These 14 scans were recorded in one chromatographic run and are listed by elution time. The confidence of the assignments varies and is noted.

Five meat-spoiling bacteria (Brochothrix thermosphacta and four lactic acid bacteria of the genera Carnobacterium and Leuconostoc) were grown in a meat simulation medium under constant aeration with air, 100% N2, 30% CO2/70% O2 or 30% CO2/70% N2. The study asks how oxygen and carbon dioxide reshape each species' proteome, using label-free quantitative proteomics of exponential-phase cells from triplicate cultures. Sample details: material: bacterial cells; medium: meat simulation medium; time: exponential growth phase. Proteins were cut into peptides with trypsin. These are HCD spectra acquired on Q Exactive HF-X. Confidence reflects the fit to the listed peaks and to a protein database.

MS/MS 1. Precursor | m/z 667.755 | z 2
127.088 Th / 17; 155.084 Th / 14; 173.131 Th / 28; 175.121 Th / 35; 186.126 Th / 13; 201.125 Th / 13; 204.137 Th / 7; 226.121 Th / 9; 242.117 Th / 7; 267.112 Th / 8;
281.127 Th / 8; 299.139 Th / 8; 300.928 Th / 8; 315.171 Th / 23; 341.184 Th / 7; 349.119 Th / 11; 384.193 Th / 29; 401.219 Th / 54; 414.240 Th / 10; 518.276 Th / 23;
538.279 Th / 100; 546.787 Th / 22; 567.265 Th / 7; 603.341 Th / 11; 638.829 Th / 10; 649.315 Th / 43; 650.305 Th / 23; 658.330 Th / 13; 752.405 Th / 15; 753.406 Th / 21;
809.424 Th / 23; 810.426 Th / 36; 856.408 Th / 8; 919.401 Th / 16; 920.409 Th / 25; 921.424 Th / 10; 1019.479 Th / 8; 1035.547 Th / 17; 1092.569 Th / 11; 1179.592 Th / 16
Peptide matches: no peptide assigned
Measured neutral mass: 1333.495 Da

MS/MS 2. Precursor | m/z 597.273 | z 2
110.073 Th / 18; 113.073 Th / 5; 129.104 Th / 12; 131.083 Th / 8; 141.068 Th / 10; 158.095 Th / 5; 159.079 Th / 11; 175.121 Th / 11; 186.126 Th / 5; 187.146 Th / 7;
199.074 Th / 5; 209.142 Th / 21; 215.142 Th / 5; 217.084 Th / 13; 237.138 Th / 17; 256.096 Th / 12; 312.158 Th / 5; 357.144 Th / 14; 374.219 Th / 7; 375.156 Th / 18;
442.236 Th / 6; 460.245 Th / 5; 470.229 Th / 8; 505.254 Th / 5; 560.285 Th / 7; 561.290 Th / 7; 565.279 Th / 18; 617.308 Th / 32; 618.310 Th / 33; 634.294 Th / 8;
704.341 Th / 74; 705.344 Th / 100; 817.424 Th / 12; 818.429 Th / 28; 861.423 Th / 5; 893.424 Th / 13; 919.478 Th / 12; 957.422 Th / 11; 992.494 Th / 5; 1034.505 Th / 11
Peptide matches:
1) NAM[Oxidation]NIEGM[Oxidation]GPK [0.35]
Measured neutral mass: 1192.531 Da
Identified fragments:
129.104	y1-H2O
634.294	y6
158.095	a2
861.423	y8

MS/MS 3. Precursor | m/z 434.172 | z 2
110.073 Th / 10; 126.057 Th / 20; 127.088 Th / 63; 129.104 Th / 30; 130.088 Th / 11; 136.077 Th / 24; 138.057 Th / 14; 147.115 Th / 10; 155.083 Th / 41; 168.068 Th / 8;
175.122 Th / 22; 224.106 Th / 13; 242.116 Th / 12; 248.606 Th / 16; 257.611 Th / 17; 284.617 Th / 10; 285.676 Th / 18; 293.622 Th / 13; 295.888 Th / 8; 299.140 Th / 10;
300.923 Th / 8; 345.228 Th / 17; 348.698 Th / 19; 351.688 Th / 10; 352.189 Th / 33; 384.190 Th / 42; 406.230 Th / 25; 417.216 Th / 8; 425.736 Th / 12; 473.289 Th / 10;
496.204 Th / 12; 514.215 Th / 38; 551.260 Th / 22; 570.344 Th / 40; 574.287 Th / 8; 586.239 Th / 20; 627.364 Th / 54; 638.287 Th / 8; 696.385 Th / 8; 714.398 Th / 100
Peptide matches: no reliable match
Measured neutral mass: 866.329 Da

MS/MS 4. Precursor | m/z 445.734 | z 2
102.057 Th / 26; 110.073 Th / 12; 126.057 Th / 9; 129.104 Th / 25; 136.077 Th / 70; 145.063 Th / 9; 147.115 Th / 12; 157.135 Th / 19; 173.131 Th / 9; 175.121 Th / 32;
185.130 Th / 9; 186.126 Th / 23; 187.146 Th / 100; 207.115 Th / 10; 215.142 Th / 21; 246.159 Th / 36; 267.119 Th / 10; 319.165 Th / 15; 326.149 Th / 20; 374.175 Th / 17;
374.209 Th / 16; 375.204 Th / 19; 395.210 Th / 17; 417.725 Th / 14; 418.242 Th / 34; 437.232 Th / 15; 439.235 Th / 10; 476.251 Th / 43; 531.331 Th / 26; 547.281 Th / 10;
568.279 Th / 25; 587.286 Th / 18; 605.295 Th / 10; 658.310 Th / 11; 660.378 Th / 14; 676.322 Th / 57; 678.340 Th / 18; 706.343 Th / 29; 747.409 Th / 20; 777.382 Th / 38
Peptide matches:
1) TLEEVGDK [0.95]
Molecular formula: C37H63N9O16 | Bond coverage: 5 of 7 | Measured neutral mass: 889.453 Da
Identified fragments:
187.146	a2
676.322	y6
102.057	imm(E)
129.104	y1-H2O
215.142	b2
395.210	y7++
319.165	y3
147.115	y1
658.310	y6-H2O
547.281	y5

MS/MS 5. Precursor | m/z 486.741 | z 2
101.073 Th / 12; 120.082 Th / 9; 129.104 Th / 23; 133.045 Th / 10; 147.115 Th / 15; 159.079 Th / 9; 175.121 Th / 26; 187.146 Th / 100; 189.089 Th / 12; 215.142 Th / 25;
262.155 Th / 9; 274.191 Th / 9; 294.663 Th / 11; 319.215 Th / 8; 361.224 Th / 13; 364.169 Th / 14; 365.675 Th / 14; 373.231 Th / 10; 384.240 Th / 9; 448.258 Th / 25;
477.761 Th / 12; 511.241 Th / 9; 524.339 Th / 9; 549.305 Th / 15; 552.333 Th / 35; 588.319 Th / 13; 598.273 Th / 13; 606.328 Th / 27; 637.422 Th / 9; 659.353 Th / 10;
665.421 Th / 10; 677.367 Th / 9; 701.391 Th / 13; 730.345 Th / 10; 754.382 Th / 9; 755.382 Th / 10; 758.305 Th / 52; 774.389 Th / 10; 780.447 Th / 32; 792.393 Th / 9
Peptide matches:
1) ELPEDDVR [0.45]
Measured neutral mass: 971.467 Da
Identified fragments:
175.121	y1
215.142	a2
365.675	y6++
730.345	y6
274.191	y2

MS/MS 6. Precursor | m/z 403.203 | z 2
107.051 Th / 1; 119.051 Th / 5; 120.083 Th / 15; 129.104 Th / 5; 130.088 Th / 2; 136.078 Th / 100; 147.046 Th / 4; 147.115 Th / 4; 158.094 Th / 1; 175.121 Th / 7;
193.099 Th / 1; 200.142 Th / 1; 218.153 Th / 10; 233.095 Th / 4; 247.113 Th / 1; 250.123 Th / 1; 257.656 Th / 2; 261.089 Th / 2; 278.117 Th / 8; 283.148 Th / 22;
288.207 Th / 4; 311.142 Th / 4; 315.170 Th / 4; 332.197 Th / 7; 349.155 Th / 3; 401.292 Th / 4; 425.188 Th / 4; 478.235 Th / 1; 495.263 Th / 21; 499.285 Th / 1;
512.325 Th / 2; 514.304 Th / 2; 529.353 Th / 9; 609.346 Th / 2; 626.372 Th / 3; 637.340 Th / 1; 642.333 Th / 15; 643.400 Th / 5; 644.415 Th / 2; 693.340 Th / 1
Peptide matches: unidentified
Measured neutral mass: 804.391 Da

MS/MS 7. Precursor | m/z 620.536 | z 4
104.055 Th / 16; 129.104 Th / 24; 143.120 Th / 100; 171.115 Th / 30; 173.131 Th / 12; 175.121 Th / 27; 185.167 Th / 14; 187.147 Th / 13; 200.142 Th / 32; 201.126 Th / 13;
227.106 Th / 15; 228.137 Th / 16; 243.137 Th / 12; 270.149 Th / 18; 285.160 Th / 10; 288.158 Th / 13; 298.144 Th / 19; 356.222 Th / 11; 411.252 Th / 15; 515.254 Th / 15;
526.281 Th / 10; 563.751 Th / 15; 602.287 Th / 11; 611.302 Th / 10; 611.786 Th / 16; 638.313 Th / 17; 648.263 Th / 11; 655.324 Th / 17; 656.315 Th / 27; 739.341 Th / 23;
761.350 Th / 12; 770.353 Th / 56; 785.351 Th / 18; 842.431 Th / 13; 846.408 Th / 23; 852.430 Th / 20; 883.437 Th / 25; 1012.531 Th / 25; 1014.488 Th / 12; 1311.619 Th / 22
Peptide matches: no reliable match
Measured neutral mass: 2478.115 Da

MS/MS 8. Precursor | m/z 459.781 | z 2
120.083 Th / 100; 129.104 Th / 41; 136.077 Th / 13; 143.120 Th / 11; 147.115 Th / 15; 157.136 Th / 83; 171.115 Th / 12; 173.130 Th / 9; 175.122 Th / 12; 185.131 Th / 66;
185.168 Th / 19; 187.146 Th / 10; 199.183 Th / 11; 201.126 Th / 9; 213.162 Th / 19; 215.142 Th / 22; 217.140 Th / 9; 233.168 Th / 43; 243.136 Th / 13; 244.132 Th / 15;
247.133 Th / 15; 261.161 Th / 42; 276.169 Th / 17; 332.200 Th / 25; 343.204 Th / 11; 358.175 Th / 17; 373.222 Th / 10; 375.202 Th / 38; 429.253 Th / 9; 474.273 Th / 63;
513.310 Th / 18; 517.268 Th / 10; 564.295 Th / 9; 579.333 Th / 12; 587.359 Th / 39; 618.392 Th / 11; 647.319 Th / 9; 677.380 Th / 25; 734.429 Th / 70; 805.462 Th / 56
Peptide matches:
1) IAFLVNNK [0.98]
Molecular formula: C43H71N11O11 | Bond coverage: 7 of 7 | Measured neutral mass: 917.547 Da
Identified fragments:
120.083	imm(F)
157.136	a2
734.429	y6
185.131	b2
474.273	y4
805.462	y7
261.161	y2
129.104	y1-H2O
587.359	y5
375.202	y3
332.200	b3
213.162	LV internal
185.168	LV-CO internal
358.175	y3-NH3
244.132	y2-NH3
147.115	y1

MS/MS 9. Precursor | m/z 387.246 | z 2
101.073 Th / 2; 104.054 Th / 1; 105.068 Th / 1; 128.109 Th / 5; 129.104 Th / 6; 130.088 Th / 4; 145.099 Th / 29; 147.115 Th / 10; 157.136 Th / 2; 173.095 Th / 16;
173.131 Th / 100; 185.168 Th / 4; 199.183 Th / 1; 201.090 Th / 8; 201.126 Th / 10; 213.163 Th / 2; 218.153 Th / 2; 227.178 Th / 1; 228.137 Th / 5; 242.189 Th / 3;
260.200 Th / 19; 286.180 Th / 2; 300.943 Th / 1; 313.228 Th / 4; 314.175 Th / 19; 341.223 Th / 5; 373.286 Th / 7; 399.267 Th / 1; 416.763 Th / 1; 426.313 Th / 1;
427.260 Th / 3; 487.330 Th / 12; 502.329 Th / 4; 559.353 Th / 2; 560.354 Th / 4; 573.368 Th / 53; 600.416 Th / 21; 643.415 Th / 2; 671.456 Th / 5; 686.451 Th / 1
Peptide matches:
1) SIAEILK [0.98]
Molecular formula: C35H64N8O11 | Bond coverage: 6 of 6 | Measured neutral mass: 772.477 Da
Identified fragments:
173.131	a2
573.368	y5
260.200	y2
314.175	IAE internal
173.095	AE-CO internal
201.126	b2
147.115	y1
201.090	AE internal
373.286	y3
129.104	y1-H2O
130.088	y1-NH3
502.329	y4
242.189	y2-H2O
427.260	IAEI internal
686.451	y6
227.178	IL internal
199.183	IL-CO internal

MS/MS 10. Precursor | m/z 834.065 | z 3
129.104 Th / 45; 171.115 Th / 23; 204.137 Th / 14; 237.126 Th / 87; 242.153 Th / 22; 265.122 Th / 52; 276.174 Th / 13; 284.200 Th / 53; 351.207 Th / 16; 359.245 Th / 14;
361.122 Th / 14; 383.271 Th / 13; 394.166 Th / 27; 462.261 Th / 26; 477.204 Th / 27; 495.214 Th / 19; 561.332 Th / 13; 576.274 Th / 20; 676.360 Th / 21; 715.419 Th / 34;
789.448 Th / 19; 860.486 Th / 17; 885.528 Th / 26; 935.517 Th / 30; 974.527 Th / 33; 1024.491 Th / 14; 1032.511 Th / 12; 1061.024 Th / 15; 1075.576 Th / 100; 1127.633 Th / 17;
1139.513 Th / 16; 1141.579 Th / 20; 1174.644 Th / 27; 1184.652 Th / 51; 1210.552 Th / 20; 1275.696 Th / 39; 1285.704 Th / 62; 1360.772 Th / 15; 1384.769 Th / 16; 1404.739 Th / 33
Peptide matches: unknown
Measured neutral mass: 2499.173 Da

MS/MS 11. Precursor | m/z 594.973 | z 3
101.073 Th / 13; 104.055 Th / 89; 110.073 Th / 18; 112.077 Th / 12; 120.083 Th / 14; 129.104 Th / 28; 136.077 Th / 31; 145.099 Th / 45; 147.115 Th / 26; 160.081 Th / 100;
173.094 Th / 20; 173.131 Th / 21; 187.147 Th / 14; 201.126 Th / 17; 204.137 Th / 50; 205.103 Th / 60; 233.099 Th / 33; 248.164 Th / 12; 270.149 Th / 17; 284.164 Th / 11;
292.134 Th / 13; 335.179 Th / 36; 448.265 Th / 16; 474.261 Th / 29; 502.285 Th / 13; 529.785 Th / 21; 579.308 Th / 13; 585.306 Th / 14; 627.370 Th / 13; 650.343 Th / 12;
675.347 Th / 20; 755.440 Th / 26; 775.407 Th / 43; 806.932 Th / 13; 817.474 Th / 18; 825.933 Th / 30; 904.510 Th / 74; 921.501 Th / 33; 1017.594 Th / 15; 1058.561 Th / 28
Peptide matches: none found
Measured neutral mass: 1781.897 Da

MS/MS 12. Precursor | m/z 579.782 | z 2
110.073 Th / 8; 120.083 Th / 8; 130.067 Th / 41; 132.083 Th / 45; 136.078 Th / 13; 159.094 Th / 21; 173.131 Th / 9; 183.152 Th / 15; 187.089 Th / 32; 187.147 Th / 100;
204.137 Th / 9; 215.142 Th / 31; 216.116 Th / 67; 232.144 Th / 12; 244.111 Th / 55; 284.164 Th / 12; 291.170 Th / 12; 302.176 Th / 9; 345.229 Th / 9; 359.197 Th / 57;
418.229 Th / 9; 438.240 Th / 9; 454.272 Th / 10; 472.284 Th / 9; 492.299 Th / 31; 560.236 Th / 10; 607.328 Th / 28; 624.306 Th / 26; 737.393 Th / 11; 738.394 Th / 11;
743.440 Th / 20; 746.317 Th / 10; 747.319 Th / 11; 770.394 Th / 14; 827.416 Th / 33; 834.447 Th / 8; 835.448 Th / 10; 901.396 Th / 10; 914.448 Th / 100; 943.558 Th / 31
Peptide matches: unknown
Measured neutral mass: 1157.549 Da

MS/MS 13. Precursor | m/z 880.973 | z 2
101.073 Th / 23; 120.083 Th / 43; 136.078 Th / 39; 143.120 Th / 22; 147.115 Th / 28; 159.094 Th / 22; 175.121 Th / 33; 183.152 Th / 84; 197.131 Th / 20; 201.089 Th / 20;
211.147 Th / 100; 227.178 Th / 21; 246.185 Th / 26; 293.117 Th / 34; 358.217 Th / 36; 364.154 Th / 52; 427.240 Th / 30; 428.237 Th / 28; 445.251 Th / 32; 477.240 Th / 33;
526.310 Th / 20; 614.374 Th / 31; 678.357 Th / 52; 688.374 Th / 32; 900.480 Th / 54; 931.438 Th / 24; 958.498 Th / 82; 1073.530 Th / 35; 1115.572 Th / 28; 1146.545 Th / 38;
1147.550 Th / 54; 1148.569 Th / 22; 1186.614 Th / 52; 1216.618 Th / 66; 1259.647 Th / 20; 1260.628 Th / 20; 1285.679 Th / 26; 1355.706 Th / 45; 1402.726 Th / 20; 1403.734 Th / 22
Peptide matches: no peptide assigned
Measured neutral mass: 1759.931 Da

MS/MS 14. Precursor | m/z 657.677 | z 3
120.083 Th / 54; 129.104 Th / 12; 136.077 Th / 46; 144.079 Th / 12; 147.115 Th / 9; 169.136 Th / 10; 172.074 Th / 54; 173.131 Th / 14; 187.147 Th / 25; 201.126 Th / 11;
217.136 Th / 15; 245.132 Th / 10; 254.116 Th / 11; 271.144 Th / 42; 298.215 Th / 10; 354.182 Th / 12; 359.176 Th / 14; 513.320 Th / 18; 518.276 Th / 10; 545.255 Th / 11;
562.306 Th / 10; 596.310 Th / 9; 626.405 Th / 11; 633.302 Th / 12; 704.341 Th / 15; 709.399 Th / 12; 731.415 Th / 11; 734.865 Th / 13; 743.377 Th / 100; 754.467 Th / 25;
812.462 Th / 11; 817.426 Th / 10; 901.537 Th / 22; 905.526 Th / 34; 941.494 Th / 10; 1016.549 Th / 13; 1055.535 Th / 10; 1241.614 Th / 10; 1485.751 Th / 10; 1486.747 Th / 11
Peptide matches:
1) KVSLMADYFVIADAASNR [0.90]
2) NGVTIPFNWEHINGPFK picked at isotope +1 [0.05]
The fragments do not clearly separate these candidates.
Molecular formula: C87H139N23O27S | Bond coverage: 5 of 17 | Measured neutral mass: 1970.009 Da
Identified fragments under the best match:
120.083	imm(F)
136.077	imm(Y)
704.341	y7
359.176	y3-NH3
633.302	y6
817.426	y8
1055.535	b9
518.276	y5
Probably co-isolated: RATLALQFYPVLAGSAYK, 3+, precursor 657.04. Ions: y1 147.115, b5 513.320, y6 596.310, b6 626.405, y7 709.399, b7 754.467, b8 901.537